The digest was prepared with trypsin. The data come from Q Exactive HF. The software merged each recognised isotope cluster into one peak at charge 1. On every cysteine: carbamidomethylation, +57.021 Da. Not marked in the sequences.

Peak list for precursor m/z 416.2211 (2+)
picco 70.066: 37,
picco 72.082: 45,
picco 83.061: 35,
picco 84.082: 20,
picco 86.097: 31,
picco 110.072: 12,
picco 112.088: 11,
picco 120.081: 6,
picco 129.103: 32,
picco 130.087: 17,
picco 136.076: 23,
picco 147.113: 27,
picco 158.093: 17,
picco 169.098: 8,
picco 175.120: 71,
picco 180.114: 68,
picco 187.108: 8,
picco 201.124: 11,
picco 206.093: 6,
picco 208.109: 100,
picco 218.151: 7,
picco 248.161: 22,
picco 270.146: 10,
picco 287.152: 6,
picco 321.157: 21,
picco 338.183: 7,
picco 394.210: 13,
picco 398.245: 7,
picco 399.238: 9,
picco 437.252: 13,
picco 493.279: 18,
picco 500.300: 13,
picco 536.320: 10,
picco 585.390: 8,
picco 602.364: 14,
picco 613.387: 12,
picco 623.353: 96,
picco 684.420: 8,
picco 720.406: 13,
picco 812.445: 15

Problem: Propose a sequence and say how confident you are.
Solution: (-17.03)-QPSVVYR, probability 99%

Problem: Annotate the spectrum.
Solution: 70.066: Imm-P, 72.082: Imm-V, 112.088: Imm-R-NH3, 136.076: Imm-Y, 158.093: y1-NH3, 175.120: y1, 321.157: y2-NH3, 338.183: y2, 437.252: y3, 536.320: y4, 623.353: y5, 720.406: y6

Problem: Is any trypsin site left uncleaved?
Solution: No, none.

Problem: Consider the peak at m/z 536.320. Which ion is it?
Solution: That's y4 at m/z 536.320, in other words the last 4 residues (VVYR), charge 1+.